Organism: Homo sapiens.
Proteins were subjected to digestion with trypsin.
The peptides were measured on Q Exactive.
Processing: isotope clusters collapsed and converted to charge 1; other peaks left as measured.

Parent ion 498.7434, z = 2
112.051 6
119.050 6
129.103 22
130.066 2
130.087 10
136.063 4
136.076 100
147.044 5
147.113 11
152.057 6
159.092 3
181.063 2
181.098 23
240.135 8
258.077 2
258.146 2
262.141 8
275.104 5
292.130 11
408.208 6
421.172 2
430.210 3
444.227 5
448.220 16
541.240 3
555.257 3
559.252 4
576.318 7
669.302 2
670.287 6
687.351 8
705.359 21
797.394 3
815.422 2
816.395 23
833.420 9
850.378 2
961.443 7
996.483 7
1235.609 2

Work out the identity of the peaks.
- 129.103: y1-18
- 130.087: y1-17
- 136.076: imm. Y
- 147.113: y1
- 159.092: imm. W
- 240.135: internal-EK-18
- 258.146: internal-EK
- 262.141: y2
- 275.104: b2-17
- 292.130: b2
- 408.208: y6-18^2
- 421.172: b3
- 430.210: y3-18
- 444.227: internal-EKW
- 448.220: y3
- 559.252: internal-EKWD
- 576.318: y4
- 687.351: y5-18
- 705.359: y5
- 816.395: y6-17
- 833.420: y6
- 850.378: b6
- 996.483: prec

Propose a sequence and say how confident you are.
1. YQEKWDK | high

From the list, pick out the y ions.
y1, y2, y3, y4, y5 and y6.

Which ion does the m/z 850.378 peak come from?
At m/z 850.378 the ion is b6, which denotes the first 6 residues (YQEKWD), charge 1+.

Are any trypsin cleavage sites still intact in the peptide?
The peptide has 1, after K4.

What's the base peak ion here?
The identity of the m/z 136.076 peak is imm. Y: the immonium ion of tyrosine.